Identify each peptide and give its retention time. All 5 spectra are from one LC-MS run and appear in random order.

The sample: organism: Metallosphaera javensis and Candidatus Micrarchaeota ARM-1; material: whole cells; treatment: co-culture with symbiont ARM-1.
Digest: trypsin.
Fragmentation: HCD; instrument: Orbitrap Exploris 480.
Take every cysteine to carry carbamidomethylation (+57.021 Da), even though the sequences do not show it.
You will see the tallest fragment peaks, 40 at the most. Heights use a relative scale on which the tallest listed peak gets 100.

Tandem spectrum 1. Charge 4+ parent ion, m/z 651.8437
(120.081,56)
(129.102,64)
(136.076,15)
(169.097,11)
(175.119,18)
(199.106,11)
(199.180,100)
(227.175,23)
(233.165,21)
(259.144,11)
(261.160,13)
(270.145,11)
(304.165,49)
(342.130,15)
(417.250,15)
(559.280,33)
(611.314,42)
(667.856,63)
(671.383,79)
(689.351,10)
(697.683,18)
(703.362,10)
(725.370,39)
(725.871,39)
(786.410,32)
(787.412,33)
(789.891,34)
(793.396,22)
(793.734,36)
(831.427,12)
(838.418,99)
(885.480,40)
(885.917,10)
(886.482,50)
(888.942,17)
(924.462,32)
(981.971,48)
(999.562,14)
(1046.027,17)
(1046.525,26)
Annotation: {"136.076": "Y immonium", "175.119": "y1", "199.106": "int(TP)", "199.180": "a2", "227.175": "b2", "270.145": "int(ATP)", "342.130": "int(PED)", "559.280": "y14 3+", "611.314": "y10 2+", "667.856": "y11 2+", "697.683": "y18 3+", "725.370": "y12 2+", "725.871": "y12 2+ isotope", "789.891": "y13 2+", "793.396": "y21 3+", "793.734": "y21 3+ isotope", "838.418": "y14 2+", "888.942": "y15 2+", "924.462": "y16 2+", "981.971": "y17 2+", "1046.027": "y18 2+", "1046.525": "y18 2+ isotope"}
Peptide: IISSIKDATPEDLGYAELVEERR (99%)
Another precursor seems to contribute: GVFIVDPQGTIR/2 at m/z 651.36, with b3 304.165, b4 417.250, y6 671.383, y7 786.410, y8 885.480
Retention time: 53.9 min

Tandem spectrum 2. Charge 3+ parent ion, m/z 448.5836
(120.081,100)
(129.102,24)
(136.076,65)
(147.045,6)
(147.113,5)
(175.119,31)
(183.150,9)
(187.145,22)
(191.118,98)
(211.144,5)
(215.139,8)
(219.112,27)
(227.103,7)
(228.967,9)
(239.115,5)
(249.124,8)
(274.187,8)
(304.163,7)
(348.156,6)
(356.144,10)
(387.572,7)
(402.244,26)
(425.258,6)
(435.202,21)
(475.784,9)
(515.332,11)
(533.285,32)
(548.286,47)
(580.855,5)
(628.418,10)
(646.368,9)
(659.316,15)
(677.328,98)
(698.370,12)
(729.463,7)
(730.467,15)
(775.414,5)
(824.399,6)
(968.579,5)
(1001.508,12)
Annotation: {"175.119": "y1", "187.145": "a2", "215.139": "b2", "274.187": "y2", "356.144": "int(PEE)", "402.244": "y3", "533.285": "y4", "646.368": "y5", "698.370": "b6", "775.414": "y6", "1001.508": "y8"}
Peptide: TLKPEELMQVR (99%)
Retention time: 38.3 min

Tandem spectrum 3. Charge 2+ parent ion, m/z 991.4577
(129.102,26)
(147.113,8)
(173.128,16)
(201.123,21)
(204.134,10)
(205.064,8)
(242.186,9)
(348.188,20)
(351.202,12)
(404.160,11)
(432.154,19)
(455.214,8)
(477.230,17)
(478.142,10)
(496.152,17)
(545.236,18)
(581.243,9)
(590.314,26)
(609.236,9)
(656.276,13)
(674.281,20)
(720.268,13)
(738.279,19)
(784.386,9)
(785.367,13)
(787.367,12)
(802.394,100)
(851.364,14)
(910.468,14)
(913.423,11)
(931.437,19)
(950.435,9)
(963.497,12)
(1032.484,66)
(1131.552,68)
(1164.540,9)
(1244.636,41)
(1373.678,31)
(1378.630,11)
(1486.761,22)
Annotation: {"129.102": "y1-H2O", "147.113": "y1", "173.128": "int(VT-CO)", "201.123": "int(VT)", "205.064": "int(GM[Oxidation])", "348.188": "y3", "432.154": "b5-CH4SO", "455.214": "int(EPDL)", "477.230": "y4", "478.142": "b5-H2O", "496.152": "b5", "545.236": "b6-CH4SO", "581.243": "a6", "590.314": "y5", "609.236": "b6", "674.281": "b7-CH4SO", "720.268": "b7-H2O", "738.279": "b7", "784.386": "y7-H2O", "785.367": "y7-NH3", "787.367": "b8-CH4SO", "802.394": "y7", "851.364": "b8", "913.423": "y8-H2O", "931.437": "y8", "950.435": "b9", "1032.484": "y9", "1131.552": "y10", "1244.636": "y11", "1373.678": "y12", "1486.761": "y13"}
Peptide: SGM[Oxidation]GM[Oxidation]LEIVTEPDLENSK (99%)
Retention time: 50.3 min

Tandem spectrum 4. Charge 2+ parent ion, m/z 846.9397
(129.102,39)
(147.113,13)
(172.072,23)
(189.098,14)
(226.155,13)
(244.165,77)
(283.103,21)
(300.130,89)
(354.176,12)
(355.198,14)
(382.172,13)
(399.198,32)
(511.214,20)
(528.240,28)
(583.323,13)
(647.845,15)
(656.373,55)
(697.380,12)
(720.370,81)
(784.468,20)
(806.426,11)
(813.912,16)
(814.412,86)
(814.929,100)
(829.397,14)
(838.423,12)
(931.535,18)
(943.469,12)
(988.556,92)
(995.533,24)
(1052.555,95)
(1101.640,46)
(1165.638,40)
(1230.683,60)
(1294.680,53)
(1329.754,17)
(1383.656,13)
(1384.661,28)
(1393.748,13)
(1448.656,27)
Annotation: {"172.072": "b2", "226.155": "int(KP)", "283.103": "b3-NH3", "300.130": "b3", "382.172": "b4-NH3", "399.198": "b4", "511.214": "b5-NH3", "528.240": "b5", "583.323": "y10 2+", "647.845": "y11 2+", "656.373": "y6-CH4SO", "697.380": "y12 2+", "720.370": "y6", "784.468": "y7-CH4SO", "838.423": "p-NH3 2+", "931.535": "y8-CH4SO", "988.556": "y9-CH4SO", "995.533": "y8", "1052.555": "y9", "1101.640": "y10-CH4SO", "1165.638": "y10", "1230.683": "y11-CH4SO", "1294.680": "y11", "1329.754": "y12-CH4SO", "1393.748": "y12"}
Peptide: GNQVEIGFKPVTM[Oxidation]TR (99%)
Retention time: 34.2 min

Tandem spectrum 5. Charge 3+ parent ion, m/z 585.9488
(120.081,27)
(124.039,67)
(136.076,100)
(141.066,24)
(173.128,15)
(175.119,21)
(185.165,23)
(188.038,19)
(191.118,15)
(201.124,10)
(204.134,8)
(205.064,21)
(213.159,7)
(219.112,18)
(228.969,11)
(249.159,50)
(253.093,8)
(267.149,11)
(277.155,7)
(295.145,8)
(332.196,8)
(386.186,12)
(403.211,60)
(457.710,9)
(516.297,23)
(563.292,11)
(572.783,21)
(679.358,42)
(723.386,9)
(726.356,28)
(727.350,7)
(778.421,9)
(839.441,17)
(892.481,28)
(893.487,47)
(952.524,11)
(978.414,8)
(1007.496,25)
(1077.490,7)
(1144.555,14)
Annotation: {"120.081": "F immonium", "136.076": "Y immonium", "141.066": "b2-CH4SO", "175.119": "y1", "205.064": "b2", "249.159": "int(YI-CO)", "253.093": "int(HD)", "267.149": "int(FF-CO)", "277.155": "int(YI)", "295.145": "int(FF)", "386.186": "y3-NH3", "403.211": "y3", "516.297": "y4", "572.783": "y9 2+", "679.358": "y5", "778.421": "y6", "978.414": "b8", "1007.496": "y8", "1077.490": "b9", "1144.555": "y9"}
Peptide: GM[Oxidation]FFIHDNVYIPMR (99%)
Retention time: 54.5 min